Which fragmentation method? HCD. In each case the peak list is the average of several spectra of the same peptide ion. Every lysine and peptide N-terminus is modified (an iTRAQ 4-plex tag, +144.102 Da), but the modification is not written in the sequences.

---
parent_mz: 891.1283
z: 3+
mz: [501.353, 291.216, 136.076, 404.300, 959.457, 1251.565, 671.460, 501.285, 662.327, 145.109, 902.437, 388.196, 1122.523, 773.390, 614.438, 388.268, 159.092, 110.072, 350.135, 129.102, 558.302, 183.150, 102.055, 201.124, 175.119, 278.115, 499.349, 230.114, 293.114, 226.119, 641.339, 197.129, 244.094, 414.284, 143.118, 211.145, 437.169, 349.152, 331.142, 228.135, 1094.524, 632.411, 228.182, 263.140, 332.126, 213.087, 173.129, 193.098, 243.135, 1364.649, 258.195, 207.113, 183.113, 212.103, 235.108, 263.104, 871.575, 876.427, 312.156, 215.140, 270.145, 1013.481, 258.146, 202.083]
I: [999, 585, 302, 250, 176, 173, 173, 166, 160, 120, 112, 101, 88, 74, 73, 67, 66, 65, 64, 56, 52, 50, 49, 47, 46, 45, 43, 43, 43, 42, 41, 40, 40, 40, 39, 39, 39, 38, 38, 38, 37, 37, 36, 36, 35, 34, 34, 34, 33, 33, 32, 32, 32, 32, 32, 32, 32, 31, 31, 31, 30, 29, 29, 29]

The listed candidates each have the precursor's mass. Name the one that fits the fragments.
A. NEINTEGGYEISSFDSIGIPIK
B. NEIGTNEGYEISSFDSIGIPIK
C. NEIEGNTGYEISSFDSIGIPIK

Answer: B
Series b and y, matched ions: 13 for A, 15 for B and 13 for C.

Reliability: 99%
Marked peaks: {"y3": 501.353, "y1": 291.216, "immonium Y": 136.076, "y2": 404.300, "b8": 959.457, "b10": 1251.565, "y5": 671.460, "b3": 501.285, "intact tag": 145.109, "b7": 902.437, "b2": 388.196, "b9": 1122.523, "b6": 773.390, "y4": 614.438, "EGY internal": 350.135, "b4": 558.302, "IP-CO internal": 183.150, "immonium E": 102.055, "IS internal": 201.124, "YE internal": 293.114, "b5-H2O": 641.339, "NE internal": 244.094, "IP internal": 211.145, "SSFD internal": 437.169, "a9": 1094.524, "EGY-H2O internal": 332.126, "IS-CO internal": 173.129, "EI internal": 243.135, "b11": 1364.649, "SF-CO internal": 207.113, "IS-H2O internal": 183.113, "SF internal": 235.108, "FD internal": 263.104, "y7": 871.575, "EI-CO internal": 215.140, "SIG internal": 258.146}